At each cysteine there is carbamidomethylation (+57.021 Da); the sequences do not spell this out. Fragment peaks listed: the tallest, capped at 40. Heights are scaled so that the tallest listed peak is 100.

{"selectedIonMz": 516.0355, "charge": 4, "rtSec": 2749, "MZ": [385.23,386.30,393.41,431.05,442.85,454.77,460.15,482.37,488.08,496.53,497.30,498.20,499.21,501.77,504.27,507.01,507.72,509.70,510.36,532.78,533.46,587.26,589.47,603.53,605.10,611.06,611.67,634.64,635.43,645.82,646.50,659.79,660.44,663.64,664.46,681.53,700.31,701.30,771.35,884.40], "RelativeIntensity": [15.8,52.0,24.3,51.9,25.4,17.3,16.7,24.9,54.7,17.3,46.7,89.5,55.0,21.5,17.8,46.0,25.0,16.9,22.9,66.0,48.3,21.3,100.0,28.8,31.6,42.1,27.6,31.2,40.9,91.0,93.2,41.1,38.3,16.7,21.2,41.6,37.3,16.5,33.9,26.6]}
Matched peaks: 393.41 is y10+++, 431.05 is y11+++, 442.85 is b8++, 454.77 is y12+++, 482.37 is y8++, 532.78 is y9++, 587.26 is b5, 589.47 is y10++, 645.82 is y11++, 681.53 is y12++, 700.31 is b6, 701.30 is b6 iso1, 771.35 is b7, 884.40 is b8
Interpretation: VMLENLALLTSLDVHHQK (0.90)
PTMs: none | Calculated mass: 2060.1088 Da | Share of listed intensity explained: 38% | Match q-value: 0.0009 | Precursor neutral mass: 2060.113 Da | Residues the ladder does not order: V1-N5, S11-K18

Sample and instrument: Experimental condition: run type: standard; material: synthetic tryptic peptide pool. Fragment spectra were generated by CID and measured on Orbitrap Fusion ETD. Expect fragment mass errors of up to 0.5 m/z. The peptides are synthetic standards.